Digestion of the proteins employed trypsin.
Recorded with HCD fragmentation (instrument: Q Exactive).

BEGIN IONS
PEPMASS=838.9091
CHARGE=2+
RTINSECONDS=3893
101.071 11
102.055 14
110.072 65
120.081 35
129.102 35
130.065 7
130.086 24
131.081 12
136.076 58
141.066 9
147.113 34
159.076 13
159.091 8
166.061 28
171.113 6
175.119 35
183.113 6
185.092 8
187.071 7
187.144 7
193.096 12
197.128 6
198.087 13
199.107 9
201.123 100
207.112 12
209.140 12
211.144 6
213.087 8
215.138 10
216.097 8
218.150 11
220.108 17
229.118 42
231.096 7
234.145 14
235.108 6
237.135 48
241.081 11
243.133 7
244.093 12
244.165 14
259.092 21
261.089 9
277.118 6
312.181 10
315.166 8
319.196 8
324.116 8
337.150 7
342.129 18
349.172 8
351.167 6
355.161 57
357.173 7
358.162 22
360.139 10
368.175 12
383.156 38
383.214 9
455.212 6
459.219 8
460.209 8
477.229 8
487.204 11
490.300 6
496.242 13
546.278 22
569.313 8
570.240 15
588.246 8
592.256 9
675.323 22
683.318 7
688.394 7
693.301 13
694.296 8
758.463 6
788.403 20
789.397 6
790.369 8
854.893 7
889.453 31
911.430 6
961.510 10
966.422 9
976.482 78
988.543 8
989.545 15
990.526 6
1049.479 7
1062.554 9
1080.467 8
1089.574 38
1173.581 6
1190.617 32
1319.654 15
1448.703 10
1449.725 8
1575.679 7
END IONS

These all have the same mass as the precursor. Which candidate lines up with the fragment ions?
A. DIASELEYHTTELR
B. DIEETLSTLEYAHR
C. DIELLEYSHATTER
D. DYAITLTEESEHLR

Chosen: B (DIEETLSTLEYAHR). Counting the matched b and y ions gives 3 for A, 16 for B, 5 for C and 1 for D.

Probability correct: 99%
Peak identities: 175.119 y1, 312.181 y2, 383.214 y3, 546.278 y4, 675.323 y5, 788.403 y6, 889.453 y7, 976.482 y8, 1089.574 y9, 1190.617 y10, 1319.654 y11, 1448.703 y12, 229.118 b2, 358.162 b3, 487.204 b4, 588.246 b5, 1173.581 y10-NH3, 570.240 b5-H2O, 683.318 b6-H2O, 201.123 a2, 187.144 int TL-CO, 197.128 int TL-H2O, 207.112 int YA-CO, 213.087 int ET-H2O, 215.138 int TL, 231.096 int ET, 235.108 int YA, 241.081 int EE-H2O, 243.133 int IE, 259.092 int EE, 342.129 int EET-H2O, 360.139 int EET, 102.055 imm(E), 110.072 imm(H), 136.076 imm(Y)